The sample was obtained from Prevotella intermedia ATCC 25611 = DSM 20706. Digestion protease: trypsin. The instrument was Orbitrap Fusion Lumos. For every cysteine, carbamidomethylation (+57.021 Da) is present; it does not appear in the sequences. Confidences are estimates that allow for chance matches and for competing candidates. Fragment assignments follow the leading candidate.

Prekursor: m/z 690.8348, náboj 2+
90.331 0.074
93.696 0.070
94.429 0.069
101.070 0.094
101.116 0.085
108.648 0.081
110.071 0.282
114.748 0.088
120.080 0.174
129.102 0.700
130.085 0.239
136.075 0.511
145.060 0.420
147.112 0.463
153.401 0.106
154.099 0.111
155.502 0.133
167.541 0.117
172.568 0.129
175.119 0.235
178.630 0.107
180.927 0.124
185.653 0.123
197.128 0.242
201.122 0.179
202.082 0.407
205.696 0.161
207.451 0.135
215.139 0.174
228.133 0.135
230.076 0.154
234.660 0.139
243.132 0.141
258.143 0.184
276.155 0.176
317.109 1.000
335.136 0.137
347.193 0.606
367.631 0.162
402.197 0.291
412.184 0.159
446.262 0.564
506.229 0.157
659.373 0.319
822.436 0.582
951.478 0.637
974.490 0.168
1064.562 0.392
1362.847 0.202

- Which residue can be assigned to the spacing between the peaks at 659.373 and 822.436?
  The spacing of 163.063 matches tyrosine (Y), whose residue mass is 163.063.

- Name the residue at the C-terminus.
  Lysine, written K.

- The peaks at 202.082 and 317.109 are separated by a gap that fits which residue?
  Gap 115.027: aspartate (D), residue mass 115.027.

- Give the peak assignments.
  - 317.109: b4
- 129.102: y1-18
- 951.478: y8
- 347.193: y3
- 822.436: y7
- 446.262: y4
- 136.075: immonium Y
- 147.112: y1
- 145.060: b2
- 202.082: b3
- 1064.562: y9
- 659.373: y6
- 130.085: y1-17
- 258.143: y2-18
- 276.155: y2
- 215.139: internal-IE-28
- 412.184: b5-18
- 230.076: internal-GGD
- 243.132: internal-IE

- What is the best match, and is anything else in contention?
  SGGDIEYNVVAEK
Confidence in the match: very high

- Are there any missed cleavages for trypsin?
  No site was missed.

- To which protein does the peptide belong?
  CARDB domain-containing protein (PIOMA14_I_1237, A0A0S3UJS1), residues 126 to 138 (shared; other genes: 8).

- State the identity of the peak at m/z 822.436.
  It is y7 at m/z 822.436: the last 7 residues (YNVVAEK), charge 1+.

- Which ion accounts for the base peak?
  m/z 317.109 represents b4, namely the first 4 residues (SGGD), charge 1+.